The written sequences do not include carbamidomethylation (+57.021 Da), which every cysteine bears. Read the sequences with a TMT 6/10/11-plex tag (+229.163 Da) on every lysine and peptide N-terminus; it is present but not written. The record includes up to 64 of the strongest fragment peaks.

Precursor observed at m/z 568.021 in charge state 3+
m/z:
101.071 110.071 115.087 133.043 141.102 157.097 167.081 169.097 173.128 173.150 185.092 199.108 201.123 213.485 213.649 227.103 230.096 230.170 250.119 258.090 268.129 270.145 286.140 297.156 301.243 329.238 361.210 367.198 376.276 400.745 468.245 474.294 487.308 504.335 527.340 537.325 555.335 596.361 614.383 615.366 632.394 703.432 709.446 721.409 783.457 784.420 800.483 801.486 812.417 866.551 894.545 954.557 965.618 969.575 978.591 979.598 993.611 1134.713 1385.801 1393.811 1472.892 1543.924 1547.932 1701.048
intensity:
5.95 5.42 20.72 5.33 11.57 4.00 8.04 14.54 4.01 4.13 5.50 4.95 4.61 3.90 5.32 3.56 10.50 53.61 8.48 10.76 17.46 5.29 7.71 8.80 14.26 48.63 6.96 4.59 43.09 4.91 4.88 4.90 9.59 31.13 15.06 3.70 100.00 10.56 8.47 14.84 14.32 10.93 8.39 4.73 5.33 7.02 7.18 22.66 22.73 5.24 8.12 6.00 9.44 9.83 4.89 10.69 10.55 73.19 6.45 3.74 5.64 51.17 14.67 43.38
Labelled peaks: 376.276 (y(1)) | 596.361 (y(3)) | 709.446 (y(4)) | 894.545 (b(4)) | 993.611 (b(5)) | 954.557 (y(6)-NH3) | 866.551 (a(4)) | 965.618 (a(5)) | 230.170 (intact tag)
ID: SGKYVLGYK [0.90]
Protein's organism: Homo sapiens
Neutral mass: 1701.041 Da

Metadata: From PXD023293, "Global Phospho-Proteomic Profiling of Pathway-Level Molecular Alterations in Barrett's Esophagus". Sample from Homo sapiens. Recorded for this sample: material: esophageal biopsy; multiplexed: Barrett's esophagus, paired adjacent normal and non-Barrett's control biopsies. The peptides come from proteins digested with trypsin. MS used: Q Exactive HF-X. Processing: isotope clusters collapsed and converted to charge 1; other peaks left as measured.